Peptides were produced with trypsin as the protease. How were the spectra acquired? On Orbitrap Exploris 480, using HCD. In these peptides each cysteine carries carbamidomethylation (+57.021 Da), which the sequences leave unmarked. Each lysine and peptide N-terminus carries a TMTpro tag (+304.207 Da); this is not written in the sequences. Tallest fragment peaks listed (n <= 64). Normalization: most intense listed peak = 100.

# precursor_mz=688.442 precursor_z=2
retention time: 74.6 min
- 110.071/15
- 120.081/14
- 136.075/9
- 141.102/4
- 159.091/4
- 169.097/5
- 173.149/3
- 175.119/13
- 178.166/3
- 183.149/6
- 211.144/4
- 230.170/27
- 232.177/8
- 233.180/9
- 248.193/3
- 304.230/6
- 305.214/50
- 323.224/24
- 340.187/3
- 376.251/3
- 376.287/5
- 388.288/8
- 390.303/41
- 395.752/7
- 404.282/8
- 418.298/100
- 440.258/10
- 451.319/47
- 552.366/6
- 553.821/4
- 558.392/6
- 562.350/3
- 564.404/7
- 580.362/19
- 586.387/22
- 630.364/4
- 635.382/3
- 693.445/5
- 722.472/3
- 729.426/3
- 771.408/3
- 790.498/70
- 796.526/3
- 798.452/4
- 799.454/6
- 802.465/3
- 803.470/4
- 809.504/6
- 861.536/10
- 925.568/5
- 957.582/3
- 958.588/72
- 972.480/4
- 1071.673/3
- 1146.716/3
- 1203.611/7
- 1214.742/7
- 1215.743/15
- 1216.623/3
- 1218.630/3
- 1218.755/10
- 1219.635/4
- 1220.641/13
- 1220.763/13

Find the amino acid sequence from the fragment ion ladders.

The precursor at m/z 688.442 with charge 2+ has a neutral mass of 1374.869 Da.

y ladder from the C-terminus, baseline water + proton = 19.018:
y1 451.319: +432.301 = K(+304.21)
y2 564.404: +113.085 = L/I
y3 693.445: +129.041 = E
y4 790.498: +97.053 = P
y5 861.536: +71.038 = A
y6 958.588: +97.052 = P
Interval from the last y ion to the full peptide (MH+): 417.29 = L/I with the terminal +304.21

Take a proton (1.007) as the start and read the b series from the N-terminus:
b1 418.298: +417.291 = L/I with the terminal +304.21
b3 586.387: +168.089 = tentatively A + P, order unknown
b ion 925.568: +339.181 = an unresolved gap
Remainder from the last b ion to MH+ minus water: 432.30 = K(+304.21)

The sequence assigned to this spectrum is LPAPELK, and its computed mass is 1374.873 Da. The mass differences alone cannot distinguish L from I.

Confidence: very high, 99%
Matched peaks:
int PA-28 141.10
int PA 169.10
cleaved tag 305.21
int PEL 340.19
a1 390.30
y4^2 395.75
b1 418.30
y1 451.32
a3 558.39
y2 564.40
b3 586.39
y3 693.45
y4 790.50
y5 861.54
b6 925.57
y6 958.59